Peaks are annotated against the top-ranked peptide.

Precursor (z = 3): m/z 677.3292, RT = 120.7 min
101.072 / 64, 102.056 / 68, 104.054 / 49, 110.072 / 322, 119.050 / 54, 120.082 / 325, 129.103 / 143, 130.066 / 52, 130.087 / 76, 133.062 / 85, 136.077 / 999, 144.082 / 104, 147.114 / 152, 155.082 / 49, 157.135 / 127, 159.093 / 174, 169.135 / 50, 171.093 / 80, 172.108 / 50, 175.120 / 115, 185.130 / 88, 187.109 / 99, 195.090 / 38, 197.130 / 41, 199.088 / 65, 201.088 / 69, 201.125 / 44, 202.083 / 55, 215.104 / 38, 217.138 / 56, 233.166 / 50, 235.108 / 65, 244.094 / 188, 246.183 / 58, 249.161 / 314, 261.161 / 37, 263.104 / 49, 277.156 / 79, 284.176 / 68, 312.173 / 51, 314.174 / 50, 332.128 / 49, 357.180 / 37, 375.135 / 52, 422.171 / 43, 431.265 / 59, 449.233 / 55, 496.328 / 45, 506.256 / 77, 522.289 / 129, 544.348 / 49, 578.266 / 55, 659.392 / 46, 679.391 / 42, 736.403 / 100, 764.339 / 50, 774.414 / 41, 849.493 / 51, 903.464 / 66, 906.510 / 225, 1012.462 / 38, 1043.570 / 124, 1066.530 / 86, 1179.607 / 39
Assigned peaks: 147.114 y1 +K | 246.183 y2 +V | 496.328 y4 +HL | 659.392 y5 +Y | 774.414 y6 +D | 903.464 y7 +E | 1066.530 y8 +Y | 1179.607 y9 +L | 277.156 b2 +YL | 129.103 y1-H2O | 130.087 y1-NH3 | 249.161 a2 | 314.174 internal-AEL | 332.128 internal-MAE | 357.180 internal-LDQ | 375.135 internal-DQM | 101.072 imm. Q | 102.056 imm. E | 104.054 imm. M | 110.072 imm. H | 136.077 imm. Y
ID: YLDQMAELYEDYHLVK
Estimated confidence: confident
PTMs: none | Chemical formula: C93H136N20O29S | Calculated monoisotopic mass: 2028.9503 Da | Error: +7.6 ppm | Bonds covered: 9 of 15 | Taxon: Candida albicans | Precursor neutral mass: 2028.966 Da

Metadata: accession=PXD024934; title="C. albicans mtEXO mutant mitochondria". The sample was prepared from Candida albicans. Sample details: material: isolated mitochondria; extract: FASP trypsin digest. Proteolysis: trypsin. Instrument used: LTQ Orbitrap Elite. Fragmentation used: HCD.